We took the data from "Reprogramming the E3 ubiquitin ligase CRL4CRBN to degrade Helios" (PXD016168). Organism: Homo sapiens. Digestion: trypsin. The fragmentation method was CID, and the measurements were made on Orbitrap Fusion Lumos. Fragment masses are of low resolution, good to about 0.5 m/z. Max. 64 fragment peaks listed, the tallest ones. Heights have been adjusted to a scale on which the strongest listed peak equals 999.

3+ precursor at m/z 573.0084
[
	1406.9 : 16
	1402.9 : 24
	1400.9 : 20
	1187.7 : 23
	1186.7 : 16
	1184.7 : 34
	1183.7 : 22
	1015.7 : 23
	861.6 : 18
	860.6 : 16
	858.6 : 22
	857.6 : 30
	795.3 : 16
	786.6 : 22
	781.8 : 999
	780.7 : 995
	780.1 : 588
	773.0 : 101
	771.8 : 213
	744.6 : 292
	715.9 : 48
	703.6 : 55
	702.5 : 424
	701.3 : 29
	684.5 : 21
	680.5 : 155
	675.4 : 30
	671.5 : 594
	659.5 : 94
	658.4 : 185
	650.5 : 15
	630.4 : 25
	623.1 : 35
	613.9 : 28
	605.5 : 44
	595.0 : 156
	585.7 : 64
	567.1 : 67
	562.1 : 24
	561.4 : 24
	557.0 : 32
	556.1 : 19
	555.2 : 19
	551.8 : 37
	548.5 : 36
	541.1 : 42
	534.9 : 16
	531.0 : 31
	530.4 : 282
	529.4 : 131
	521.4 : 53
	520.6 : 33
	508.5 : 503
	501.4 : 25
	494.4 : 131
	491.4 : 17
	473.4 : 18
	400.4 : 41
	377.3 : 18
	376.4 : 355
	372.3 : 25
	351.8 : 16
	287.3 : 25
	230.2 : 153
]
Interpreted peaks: 376.4 (y1 +K[TMT6plex]) | 491.4 (y2 +D) | 548.5 (y3 +G) | 702.5 (y5 +PG) | 595.0 (y7++ +EK[TMT6plex]) | 715.9 (y9++ +LE) | 287.3 (b1 +[TMT6plex]-G) | 400.4 (b2 +L) | 529.4 (b3 +E) | 658.4 (b4 +E) | 1015.7 (b5 +K[TMT6plex]) | 508.5 (b5++) | 557.0 (b6++ +P) | 613.9 (b8++ +GG) | 671.5 (b9++ +D) | 684.5 (y5-H2O) | 521.4 (y6-H2O++) | 372.3 (a2) | 501.4 (a3) | 630.4 (a4) | 530.4 (y6++ or y3-H2O) | 567.1 (p-H2O+++) | 377.3 (y1 isotope) | 703.6 (y5 isotope)
ID: [TMT6plex]-GLEEK[TMT6plex]PGGDK[TMT6plex] (99%)
Modified residues: a TMT 6/10/11-plex tag on the N-terminus, a TMT 6/10/11-plex tag on K5 and a TMT 6/10/11-plex tag on K10
Error: +0.4 ppm
Bond coverage: 9 of 9
Measured neutral mass: 1716.003 Da
Residues the ladder does not order: none